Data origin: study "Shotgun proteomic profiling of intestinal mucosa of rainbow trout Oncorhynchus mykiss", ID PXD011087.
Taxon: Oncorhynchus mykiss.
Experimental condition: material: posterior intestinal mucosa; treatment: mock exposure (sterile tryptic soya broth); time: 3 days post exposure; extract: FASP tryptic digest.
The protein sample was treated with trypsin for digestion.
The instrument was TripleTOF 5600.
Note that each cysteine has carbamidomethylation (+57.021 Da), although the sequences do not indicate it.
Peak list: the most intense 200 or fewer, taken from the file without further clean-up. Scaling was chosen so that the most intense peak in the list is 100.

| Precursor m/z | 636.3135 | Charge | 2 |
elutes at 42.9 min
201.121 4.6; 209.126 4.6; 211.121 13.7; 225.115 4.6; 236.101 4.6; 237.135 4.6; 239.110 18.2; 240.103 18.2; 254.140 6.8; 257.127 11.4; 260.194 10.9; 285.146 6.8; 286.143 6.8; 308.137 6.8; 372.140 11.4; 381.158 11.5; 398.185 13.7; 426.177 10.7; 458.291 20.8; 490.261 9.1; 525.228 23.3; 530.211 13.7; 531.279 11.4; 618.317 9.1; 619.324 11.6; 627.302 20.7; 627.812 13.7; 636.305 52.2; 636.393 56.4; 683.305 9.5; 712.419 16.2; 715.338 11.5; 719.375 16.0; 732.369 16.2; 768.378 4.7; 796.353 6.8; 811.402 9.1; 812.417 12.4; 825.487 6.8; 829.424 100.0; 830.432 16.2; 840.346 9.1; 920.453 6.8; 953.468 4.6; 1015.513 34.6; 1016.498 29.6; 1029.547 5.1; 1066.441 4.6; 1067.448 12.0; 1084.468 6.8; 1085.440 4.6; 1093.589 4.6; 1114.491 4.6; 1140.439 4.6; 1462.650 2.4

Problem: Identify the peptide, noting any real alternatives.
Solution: QQWPNCPTLK (prob. 99%)

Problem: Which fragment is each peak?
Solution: 239.110 -> b2-H2O, 257.127 -> b2, 260.194 -> y2, 426.177 -> b3-NH3, 458.291 -> y4, 618.317 -> y5, 627.302 -> parent-H2O++, 627.812 -> parent-NH3++, 715.338 -> y6-NH3, 732.369 -> y6, 811.402 -> y7-H2O, 829.424 -> y7, 830.432 -> y7 isotope, 1015.513 -> y8

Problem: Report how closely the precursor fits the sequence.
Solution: That is an error of -0.3 ppm, since the calculated m/z is 636.3137.

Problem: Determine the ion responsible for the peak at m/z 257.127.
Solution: The signal at m/z 257.127 is annotated b2: the first 2 residues (QQ), charge 1+.